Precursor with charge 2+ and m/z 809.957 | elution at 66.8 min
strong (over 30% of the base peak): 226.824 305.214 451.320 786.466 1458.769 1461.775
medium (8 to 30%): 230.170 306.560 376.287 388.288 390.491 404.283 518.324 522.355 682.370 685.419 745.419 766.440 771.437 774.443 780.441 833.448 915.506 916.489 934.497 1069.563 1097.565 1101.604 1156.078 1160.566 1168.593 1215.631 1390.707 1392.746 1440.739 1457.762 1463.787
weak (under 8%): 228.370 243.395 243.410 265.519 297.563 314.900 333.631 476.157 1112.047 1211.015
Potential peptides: {"[TMTpro]-VNWETYAK[TMTpro]": 0.99}
Molecular formula: C63[13C]14H117N13[15N]4O20; Intensity explained: 41%; Cleavages seen: 7 of 7; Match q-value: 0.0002; Protein: 2-oxoadipate dioxygenase/decarboxylase (Bd2420, Q6MKH3); Residues: 137-144
Interpreted peaks: {"tag ion": 305.214, "a1": 376.287, "b1": 404.283, "y1": 451.320, "b2": 518.324, "y2": 522.355, "y3": 685.419, "y4": 786.466, "b4": 833.448, "y5": 915.506, "b5-H2O": 916.489, "b5": 934.497, "a6": 1069.563, "b6": 1097.565, "b7": 1168.593, "y7": 1215.631}

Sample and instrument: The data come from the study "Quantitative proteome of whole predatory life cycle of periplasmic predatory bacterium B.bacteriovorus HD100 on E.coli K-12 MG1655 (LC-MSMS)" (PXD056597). The analysed material came from Bdellovibrio bacteriovorus HD100. Peptides were generated by digestion with trypsin. Acquisition instrument: Orbitrap Fusion Lumos.